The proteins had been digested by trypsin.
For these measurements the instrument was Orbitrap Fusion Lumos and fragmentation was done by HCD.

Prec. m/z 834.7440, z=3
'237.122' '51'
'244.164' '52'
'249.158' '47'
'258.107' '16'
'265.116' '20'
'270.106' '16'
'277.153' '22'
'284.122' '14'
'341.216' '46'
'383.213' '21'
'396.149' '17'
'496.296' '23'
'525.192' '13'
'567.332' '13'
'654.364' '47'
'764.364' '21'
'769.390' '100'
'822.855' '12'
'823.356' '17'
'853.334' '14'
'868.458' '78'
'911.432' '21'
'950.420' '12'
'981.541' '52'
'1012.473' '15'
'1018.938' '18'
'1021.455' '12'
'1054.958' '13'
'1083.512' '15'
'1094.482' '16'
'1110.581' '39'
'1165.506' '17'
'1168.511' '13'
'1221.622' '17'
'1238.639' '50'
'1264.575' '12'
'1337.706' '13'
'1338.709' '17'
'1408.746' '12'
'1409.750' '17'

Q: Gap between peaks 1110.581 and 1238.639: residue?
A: The peaks are 128.058 apart, matching glutamine (Q) with residue mass 128.059.

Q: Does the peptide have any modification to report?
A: Nope.

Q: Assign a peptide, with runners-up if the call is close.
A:
1. SGPGDEFYLQAVQELVDSALAHR	99%

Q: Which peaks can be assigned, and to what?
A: 769.390 is y7, 868.458 is y8, 981.541 is y9, 1238.639 is y11, 249.158 is int YL-28, 654.364 is y6, 1110.581 is y10, 496.296 is y4, 277.153 is int YL, 383.213 is y3, 1165.506 is b11, 1338.709 is y12 13C, 1409.750 is y13 13C, 396.149 is b5-18, 1221.622 is y11-17, 258.107 is int QE, 1094.482 is b10, 270.106 is int PGD, 853.334 is b8, 1337.706 is y12, 525.192 is b6-18, 567.332 is y5, 1264.575 is b12, 1408.746 is y13